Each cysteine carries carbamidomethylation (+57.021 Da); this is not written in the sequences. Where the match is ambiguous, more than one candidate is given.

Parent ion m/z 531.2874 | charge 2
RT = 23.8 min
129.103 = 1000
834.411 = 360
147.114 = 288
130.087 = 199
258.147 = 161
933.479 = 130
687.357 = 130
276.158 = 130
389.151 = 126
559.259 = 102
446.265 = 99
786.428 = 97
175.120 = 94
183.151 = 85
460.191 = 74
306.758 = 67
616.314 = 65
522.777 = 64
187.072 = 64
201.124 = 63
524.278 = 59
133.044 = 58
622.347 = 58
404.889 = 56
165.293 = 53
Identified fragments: 147.114: y1 | 276.158: y2 | 446.265: y4 | 834.411: y7 | 933.479: y8 | 616.314: b5 | 687.357: b6 | 786.428: b7 | 129.103: y1-H2O | 130.087: y1-NH3 | 258.147: y2-H2O | 522.777: p-NH3++ | 187.072: int. DA | 389.151: int. CID | 460.191: int. CIDA | 133.044: imm. C(cam)
Candidates, best first:
#1 KVCIDAVEK (99%)
PTMs: only the fixed ones | Chemical formula: C45H80N12O15S | Theoretical neutral mass: 1060.5587 Da | Explained intensity: 83% | Bond coverage: 6 of 8 | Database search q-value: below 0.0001 | From protein: Conserved oligomeric Golgi complex subunit 4 (LOC113501375, A0A7E5WCD6) | Residues: 344-352 | Neutral mass: 1060.560 Da

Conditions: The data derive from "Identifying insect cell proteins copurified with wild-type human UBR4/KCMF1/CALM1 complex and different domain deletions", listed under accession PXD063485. This sample is of Trichoplusia ni origin. The sample: strain: High Five cells; material: purified recombinant human UBR4/KCMF1/CALM1 complex with copurified insect proteins; extract: HisTrap affinity and size-exclusion purification. Digestion of the proteins employed trypsin. Measured on Orbitrap Exploris 480 (HCD).